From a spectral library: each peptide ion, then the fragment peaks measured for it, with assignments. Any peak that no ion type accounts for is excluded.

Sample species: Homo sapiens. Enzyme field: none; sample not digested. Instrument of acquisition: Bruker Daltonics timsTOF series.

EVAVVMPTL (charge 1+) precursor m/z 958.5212
[827.406, 12] [b_8] [629.326, 34] [b_6] [601.319, 16] [a_6] [498.289, 100] [b_5] [480.278, 15] [b_5-18]
[470.294, 9] [a_5] [461.233, 23] [y_4] [443.230, 7] [y_4-18] [399.218, 93] [b_4] [381.205, 37] [b_4-18]
[371.225, 13] [a_4] [330.186, 48] [y_3] [300.150, 19] [b_3] [270.174, 17] [int VAV]
Reliability: 99%

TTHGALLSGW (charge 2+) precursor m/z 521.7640
[838.428, 39] [b_9] [820.430, 28] [b_9-18] [781.396, 54] [b_8] [763.407, 30] [b_8-18] [753.405, 15] [a_8]
[694.382, 60] [b_7] [581.296, 100] [b_6] [575.309, 18] [y_5] [512.755, 19] [parent-18^2] [468.218, 34] [b_5]
[397.182, 19] [b_4]
Reliability: 99%

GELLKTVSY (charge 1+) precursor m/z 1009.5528
[991.531, 25] [parent-18] [828.479, 32] [b_8] [823.485, 8] [y_7] [741.443, 81] [b_7] [723.432, 100] [b_7-18]
[713.443, 8] [a_7] [710.410, 15] [y_6] [642.377, 74] [b_6] [624.363, 42] [b_6-18] [597.318, 78] [y_5]
[579.308, 6] [y_5-18] [541.328, 19] [b_5] [523.319, 3] [b_5-18] [484.309, 10] [int ELLK] [413.235, 30] [b_4]
[385.238, 18] [a_4] [300.148, 31] [b_3] [272.157, 6] [a_3] [269.109, 5] [y_2] [242.179, 5] [int LK]
Reliability: 99%